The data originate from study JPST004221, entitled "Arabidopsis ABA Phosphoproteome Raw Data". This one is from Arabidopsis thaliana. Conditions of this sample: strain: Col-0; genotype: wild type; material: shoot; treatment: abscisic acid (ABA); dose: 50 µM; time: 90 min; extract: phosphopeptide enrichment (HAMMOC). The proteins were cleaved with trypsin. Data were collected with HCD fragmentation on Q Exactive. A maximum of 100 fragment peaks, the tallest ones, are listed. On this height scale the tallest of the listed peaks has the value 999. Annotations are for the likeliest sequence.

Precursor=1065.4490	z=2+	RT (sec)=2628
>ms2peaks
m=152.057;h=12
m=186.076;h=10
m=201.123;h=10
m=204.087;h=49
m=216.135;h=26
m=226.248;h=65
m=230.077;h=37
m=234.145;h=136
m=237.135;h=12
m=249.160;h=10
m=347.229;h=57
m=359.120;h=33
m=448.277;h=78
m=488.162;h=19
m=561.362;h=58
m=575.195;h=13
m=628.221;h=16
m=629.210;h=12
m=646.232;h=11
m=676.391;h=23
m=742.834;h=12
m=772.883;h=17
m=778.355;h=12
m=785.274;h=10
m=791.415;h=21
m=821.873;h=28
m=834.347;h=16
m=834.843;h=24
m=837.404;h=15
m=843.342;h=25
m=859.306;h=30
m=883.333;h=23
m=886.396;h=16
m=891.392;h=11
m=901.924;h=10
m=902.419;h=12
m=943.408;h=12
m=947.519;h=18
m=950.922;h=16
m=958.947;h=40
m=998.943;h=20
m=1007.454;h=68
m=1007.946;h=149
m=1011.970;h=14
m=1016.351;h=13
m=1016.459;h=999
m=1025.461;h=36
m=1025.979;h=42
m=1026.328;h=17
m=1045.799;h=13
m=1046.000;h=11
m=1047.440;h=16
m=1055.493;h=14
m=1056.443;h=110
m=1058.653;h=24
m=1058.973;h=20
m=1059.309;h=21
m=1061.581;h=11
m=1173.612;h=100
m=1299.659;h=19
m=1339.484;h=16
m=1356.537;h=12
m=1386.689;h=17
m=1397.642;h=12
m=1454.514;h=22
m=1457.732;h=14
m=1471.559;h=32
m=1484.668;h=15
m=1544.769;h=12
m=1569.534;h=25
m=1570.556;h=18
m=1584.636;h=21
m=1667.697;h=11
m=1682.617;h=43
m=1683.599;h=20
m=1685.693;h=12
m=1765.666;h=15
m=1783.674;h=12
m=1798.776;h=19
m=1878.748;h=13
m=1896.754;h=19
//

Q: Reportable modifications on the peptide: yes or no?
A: Yes. Modification(s): phosphorylation on S9.

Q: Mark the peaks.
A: prec-H3PO4++ = 1016.459, y18++ = 1007.946, y2 = 234.145, prec-H2O++ = 1056.443, y10 = 1173.612, y4 = 448.277, y5 = 561.362, y3 = 347.229, b15 = 1682.617, y18-H3PO4++ = 958.947, b2 = 230.077, b3 = 359.120, b14-H3PO4 = 1471.559, b9-H3PO4 = 859.306, y15++ = 821.873, y2-H2O = 216.135, b16-H3PO4++ = 843.342, b14 = 1569.534, y6 = 676.391, b16-H2O++ = 883.333, b13 = 1454.514, b15-H3PO4 = 1584.636, y7 = 791.415, b17-H3PO4 = 1798.776, b4 = 488.162, y12-H3PO4 = 1299.659, b17 = 1896.754, y8 = 947.519, y13-H3PO4 = 1386.689, y15-H3PO4++ = 772.883, y17++ = 950.922, b6-H2O = 628.221, y16++ = 886.396, b12 = 1339.484, b16-H2O = 1765.666, y16-H3PO4++ = 837.404, y13 = 1484.668, y14-H3PO4 = 1457.732, b5 = 575.195, b17-H2O = 1878.748, y13++ = 742.834, b16-H3PO4 = 1685.693, y17-H3PO4++ M+1 = 902.419, y12 = 1397.642, y14++ = 778.355, y15-H3PO4 = 1544.769, b16 = 1783.674, b18-H3PO4++ = 943.408, b6-NH3 = 629.210, b13-H3PO4 = 1356.537, b6 = 646.232, b14++ = 785.274, internal LS = 201.123, y17-H3PO4++ = 901.924

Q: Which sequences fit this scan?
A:
1) DNEESASGS(ph)PERDDITLSK: 0.95

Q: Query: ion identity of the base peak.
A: Identity of m/z 1016.459: prec-H3PO4++ - the whole peptide after loss of phosphoric acid.

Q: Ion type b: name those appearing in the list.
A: b2, b3, b4, b5, b6, b12, b13, b14, b15, b16 and b17.